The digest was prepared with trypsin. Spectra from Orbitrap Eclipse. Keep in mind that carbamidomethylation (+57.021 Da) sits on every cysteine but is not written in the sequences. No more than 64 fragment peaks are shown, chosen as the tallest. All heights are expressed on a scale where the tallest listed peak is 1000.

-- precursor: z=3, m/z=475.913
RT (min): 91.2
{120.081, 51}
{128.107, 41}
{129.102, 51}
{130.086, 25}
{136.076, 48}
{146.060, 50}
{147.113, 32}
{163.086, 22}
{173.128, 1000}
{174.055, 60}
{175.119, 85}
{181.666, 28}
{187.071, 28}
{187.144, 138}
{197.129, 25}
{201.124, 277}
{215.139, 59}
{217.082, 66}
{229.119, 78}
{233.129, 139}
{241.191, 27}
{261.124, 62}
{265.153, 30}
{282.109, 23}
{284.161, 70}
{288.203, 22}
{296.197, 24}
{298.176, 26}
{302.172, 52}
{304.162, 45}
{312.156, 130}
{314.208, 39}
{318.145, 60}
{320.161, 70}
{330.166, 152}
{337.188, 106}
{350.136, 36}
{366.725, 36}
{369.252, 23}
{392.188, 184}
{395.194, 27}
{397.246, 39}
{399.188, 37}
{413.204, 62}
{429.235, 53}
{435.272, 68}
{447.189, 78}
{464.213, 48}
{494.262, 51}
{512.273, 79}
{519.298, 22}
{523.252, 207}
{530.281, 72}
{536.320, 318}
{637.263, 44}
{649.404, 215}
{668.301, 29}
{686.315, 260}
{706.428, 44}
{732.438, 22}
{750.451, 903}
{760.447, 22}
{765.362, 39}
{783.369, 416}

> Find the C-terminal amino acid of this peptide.
K, that is, lysine.

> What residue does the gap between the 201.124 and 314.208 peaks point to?
The gap equals 113.084 and corresponds to leucine or isoleucine (L/I), which has a residue mass of 113.084.

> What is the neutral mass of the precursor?
The neutral mass is 1424.717 Da, from (m/z − 1.00728) × 3.

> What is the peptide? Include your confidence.
TVLDTLPYGEW[Trp->Kynurenin]K, probability 0.90

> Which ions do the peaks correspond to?
147.113  y1
337.188  y2
523.252  y4
686.315  y5
783.369  y6
392.188  y6 2+
201.124  b2
314.208  b3
429.235  b4
530.281  b5
129.102  y1-H2O
130.086  y1-NH3
320.161  y2-NH3
668.301  y5-H2O
765.362  y6-H2O
296.197  b3-H2O
512.273  b5-H2O
173.128  a2
187.071  int(GE)
187.144  int(TL-CO)
197.129  int(TL-H2O)
215.139  int(TL)
217.082  int(DT)
229.119  int(LD)
233.129  int(PY-CO)
261.124  int(PY)
312.156  int(LDT-H2O)
318.145  int(PYG)
330.166  int(LDT)
350.136  int(YGE)
447.189  int(PYGE)
637.263  int(PYGEW[Trp->Kynurenin])
136.076  imm. Y

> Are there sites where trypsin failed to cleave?
No, none.